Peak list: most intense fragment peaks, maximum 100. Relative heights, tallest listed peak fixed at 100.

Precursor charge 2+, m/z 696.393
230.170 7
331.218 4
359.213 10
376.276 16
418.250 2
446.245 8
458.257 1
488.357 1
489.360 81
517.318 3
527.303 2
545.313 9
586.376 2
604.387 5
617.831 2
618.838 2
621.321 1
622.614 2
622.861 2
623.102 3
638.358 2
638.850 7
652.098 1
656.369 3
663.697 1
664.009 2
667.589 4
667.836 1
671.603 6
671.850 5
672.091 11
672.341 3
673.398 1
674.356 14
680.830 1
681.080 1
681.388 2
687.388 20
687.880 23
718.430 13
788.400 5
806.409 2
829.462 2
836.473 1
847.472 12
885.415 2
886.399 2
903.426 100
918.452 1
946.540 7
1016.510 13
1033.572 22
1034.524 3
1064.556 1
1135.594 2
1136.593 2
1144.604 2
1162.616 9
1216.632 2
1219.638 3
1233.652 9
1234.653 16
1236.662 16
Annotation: 903.426 [b6], 489.360 [y2], 687.880 [parent-NH3++], 1033.572 [y7], 687.388 [parent-H2O++], 376.276 [y1], 674.356 [b4], 718.430 [y4], 1016.510 [b7], 847.472 [y5], 359.213 [b1], 545.313 [b3], 446.245 [b2], 230.170 [intact tag], 946.540 [y6], 604.387 [y3], 788.400 [b5], 331.218 [a1], 517.318 [a3], 829.462 [y5-H2O], 886.399 [b6-NH3], 418.250 [a2], 885.415 [b6-H2O], 527.303 [b3-H2O], 586.376 [y3-H2O]
Best candidate: [TMT6plex]-ESVENDIK[TMT6plex] [99%]
Modifications: a TMT 6/10/11-plex tag on the N-terminus and a TMT 6/10/11-plex tag on K8
Measured neutral mass: 1390.771 Da
Stretches of unproven order: none

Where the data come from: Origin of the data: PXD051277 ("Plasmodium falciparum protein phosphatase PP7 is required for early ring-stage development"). organism=Plasmodium falciparum 3D7. Protease: trypsin. MS/MS on Orbitrap Eclipse, fragmentation by CID.